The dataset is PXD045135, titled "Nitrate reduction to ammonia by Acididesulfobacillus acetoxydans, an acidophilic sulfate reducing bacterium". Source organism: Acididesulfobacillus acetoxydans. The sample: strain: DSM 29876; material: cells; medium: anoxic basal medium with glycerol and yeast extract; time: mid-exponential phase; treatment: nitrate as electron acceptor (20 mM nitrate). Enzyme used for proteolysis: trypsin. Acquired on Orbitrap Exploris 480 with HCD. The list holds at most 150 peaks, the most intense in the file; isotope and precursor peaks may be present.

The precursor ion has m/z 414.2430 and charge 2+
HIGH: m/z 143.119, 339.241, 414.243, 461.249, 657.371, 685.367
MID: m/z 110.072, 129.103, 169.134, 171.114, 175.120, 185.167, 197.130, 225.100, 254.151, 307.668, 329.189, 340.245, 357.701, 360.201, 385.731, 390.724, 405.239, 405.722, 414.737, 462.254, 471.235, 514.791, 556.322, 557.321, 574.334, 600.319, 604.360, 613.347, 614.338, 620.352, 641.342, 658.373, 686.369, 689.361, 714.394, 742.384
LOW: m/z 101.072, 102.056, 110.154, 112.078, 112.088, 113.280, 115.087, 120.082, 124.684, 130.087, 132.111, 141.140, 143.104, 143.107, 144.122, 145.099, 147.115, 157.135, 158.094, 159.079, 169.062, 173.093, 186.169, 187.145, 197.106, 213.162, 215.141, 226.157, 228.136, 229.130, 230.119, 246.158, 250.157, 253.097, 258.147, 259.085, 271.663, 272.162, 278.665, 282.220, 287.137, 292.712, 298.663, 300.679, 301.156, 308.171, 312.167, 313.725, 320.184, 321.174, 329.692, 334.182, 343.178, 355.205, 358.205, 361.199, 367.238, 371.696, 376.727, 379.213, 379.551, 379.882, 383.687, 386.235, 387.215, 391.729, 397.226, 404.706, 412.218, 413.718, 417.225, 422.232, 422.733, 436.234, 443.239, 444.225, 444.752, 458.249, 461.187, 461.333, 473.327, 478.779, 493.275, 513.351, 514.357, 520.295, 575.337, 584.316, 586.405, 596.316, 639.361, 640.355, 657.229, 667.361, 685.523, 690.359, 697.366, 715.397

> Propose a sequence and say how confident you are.
GIT(-h2o)LTNAR (fairly high, 90%)

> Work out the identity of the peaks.
112.088 immonium R-NH3, 143.119 a2, 144.122 a2 isotope, 158.094 y1-NH3, 169.134 internal IT(-h2o)-CO, 171.114 b2, 175.120 y1, 187.145 internal LT-CO, 197.130 internal IT(-h2o), 215.141 internal LT, 226.157 a3, 229.130 y2-NH3, 246.158 y2, 254.151 b3, 278.665 y5-H2O 2+, 287.137 internal TNA, 320.184 y6-H2O 2+, 329.189 y6 2+, 329.692 y6 2+ isotope, 339.241 a4, 340.245 a4 isotope, 343.178 y3-NH3, 360.201 y3, 367.238 b4, 376.727 y7-H2O 2+, 385.731 y7 2+, 386.235 y7 2+ isotope, 405.239 precursor-H2O 2+, 412.218 internal T(-h2o)LTN, 414.243 precursor 2+, 443.239 y4-H2O, 444.225 y4-NH3, 461.249 y4, 462.254 y4 isotope, 556.322 y5-H2O, 557.321 y5-H2O isotope, 574.334 y5, 575.337 y5 isotope, 639.361 y6-H2O, 657.371 y6, 658.373 y6 isotope

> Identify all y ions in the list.
y1, y2, y3, y4, y5, y6 and y7.

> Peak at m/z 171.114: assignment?
The annotation at m/z 171.114 is b2, which stands for the first 2 residues (GI), charge 1+.